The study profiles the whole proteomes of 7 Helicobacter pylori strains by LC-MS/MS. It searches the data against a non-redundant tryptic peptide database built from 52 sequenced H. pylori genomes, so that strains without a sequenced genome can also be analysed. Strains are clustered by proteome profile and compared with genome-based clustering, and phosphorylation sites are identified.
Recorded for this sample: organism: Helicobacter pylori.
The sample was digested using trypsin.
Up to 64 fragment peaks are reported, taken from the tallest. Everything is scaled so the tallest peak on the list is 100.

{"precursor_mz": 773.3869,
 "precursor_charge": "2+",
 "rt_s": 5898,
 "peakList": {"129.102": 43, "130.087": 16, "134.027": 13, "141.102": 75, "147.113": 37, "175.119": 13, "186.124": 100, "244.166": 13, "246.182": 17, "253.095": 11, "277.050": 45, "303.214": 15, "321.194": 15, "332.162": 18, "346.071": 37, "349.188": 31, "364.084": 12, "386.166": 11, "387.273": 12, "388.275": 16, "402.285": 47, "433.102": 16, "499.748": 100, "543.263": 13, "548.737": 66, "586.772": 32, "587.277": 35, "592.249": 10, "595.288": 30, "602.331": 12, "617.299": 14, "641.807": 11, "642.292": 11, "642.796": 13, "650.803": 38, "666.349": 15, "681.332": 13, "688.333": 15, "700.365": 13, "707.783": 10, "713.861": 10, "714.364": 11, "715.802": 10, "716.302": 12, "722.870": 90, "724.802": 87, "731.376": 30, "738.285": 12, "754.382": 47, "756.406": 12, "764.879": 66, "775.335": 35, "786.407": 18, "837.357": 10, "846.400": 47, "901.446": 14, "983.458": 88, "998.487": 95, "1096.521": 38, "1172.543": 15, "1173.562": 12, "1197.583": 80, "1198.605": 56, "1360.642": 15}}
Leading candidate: (+57.02)-KYTIHDENNQVK
Estimated confidence: 70%
Could also be: K(+57.02)YTIHDENNQVK - 20%
The peaks do not settle the modification site.
Source protein: Small ribosomal subunit protein uS17 (rpsQ, P66449)
Protein's organism: Helicobacter pylori
Observed mass: 1544.759 Da
Ion assignments (best match): 129.102 -> y(1)-H2O, 130.087 -> y(1)-NH3, 147.113 -> y(1), 186.124 -> b(1), 246.182 -> y(2), 321.194 -> a(2), 332.162 -> b(2)-NH3, 349.188 -> b(2), 586.772 -> b(9)^2, 587.277 -> b(9)^2 isotope, 602.331 -> y(5), 641.807 -> b(10)-H2O^2, 642.292 -> b(10)-NH3^2, 642.796 -> b(10)-NH3^2 isotope, 650.803 -> b(10)^2, 731.376 -> y(6), 764.879 -> precursor-NH3^2, 846.400 -> y(7), 983.458 -> y(8), 1172.543 -> b(9), 1197.583 -> y(10), 1360.642 -> y(11)